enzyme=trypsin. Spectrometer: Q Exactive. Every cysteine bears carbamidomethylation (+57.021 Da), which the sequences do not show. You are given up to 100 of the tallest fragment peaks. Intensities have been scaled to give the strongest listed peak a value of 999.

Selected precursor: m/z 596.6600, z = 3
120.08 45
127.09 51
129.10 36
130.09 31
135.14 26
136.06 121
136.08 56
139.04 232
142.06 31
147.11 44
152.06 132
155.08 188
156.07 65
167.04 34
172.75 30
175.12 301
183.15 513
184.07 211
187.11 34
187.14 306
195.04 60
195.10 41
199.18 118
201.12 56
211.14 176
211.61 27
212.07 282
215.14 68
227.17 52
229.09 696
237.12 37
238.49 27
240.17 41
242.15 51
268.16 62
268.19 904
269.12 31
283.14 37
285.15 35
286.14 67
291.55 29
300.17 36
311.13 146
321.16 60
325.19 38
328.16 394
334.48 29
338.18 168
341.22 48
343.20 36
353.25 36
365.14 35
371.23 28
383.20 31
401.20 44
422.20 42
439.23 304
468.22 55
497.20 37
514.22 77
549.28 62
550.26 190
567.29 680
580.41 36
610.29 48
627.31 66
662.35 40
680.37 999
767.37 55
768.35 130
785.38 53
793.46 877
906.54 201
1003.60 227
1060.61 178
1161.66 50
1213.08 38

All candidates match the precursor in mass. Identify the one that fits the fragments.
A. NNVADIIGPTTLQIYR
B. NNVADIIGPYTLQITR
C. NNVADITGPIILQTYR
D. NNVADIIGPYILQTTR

It's C: NNVADITGPIILQTYR.

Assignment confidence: 99%
Marked peaks:
- y5, 680.37
- y6, 793.46
- b2, 229.09
- y4, 567.29
- int PI-CO, 183.15
- b3, 328.16
- int IT-CO, 187.14
- y3, 439.23
- y1, 175.12
- b2-NH3, 212.07
- y8, 1003.60
- y7, 906.54
- y4-NH3, 550.26
- int GP, 155.08
- y9, 1060.61
- int PI, 211.14
- y2, 338.18
- b3-NH3, 311.13
- b8-NH3, 768.35
- int II-CO, 199.18
- b5, 514.22
- int IT, 215.14
- int VAD, 286.14
- b6, 627.31
- y4-H2O, 549.28
- int GPI, 268.16
- y2-NH3, 321.16
- Imm-Y, 136.08
- b8-H2O, 767.37
- b8, 785.38
- int II, 227.17
- int GP-CO, 127.09
- int LQ, 242.15
- y10, 1161.66
- int ADIT, 401.20
- y3-NH3, 422.20
- y5-H2O, 662.35
- int LQT-H2O, 325.19
- b5-NH3, 497.20
- int LQT, 343.20
- a3, 300.17
- int NVA, 285.15